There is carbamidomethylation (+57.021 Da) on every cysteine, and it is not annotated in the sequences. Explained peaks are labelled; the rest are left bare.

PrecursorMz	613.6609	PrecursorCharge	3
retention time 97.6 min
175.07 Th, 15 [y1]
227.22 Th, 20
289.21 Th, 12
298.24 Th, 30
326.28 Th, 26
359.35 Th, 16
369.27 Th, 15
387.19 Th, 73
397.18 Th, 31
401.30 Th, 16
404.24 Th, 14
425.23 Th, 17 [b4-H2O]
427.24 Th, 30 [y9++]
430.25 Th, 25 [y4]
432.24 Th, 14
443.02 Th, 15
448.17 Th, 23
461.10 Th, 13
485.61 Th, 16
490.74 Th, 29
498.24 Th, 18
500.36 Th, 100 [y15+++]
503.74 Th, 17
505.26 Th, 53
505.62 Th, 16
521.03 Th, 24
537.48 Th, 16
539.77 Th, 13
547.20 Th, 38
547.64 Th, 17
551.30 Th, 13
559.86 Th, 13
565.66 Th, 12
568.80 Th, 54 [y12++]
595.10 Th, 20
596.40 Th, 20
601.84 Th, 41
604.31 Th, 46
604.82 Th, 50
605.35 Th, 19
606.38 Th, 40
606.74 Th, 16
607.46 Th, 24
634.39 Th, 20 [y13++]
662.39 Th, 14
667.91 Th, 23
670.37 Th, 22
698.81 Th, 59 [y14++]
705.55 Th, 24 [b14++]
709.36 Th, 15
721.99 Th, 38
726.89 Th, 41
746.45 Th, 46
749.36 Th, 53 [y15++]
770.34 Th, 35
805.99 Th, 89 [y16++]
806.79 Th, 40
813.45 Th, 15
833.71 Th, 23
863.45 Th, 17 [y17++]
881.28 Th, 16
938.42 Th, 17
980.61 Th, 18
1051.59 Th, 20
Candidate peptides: {"IDLTEMGLLGTGAHGVVR": 0.99}
Mods: none | Formula: C79H135N23O25S | Calculated monoisotopic mass: 1837.9720 Da | Explained intensity: 28% | Bonds covered: 9 of 17 | Species: Prymnesium parvum | Observed mass: 1837.961 Da

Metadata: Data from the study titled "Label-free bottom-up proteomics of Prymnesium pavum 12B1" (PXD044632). This one is from Prymnesium parvum. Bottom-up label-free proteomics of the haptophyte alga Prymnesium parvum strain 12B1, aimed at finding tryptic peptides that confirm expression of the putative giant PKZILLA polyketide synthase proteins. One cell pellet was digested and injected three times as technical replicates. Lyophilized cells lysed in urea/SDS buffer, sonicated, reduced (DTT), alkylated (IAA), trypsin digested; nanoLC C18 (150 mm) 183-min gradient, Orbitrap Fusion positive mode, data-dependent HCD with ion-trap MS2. Sample conditions: strain: 12B1; material: lyophilized cell pellet; extract: tryptic peptides (urea/SDS lysate). The proteins underwent trypsin digestion. Note that the data were acquired on Orbitrap Fusion with CID fragmentation. Low-resolution MS/MS; allow 0.5 m/z on fragment masses.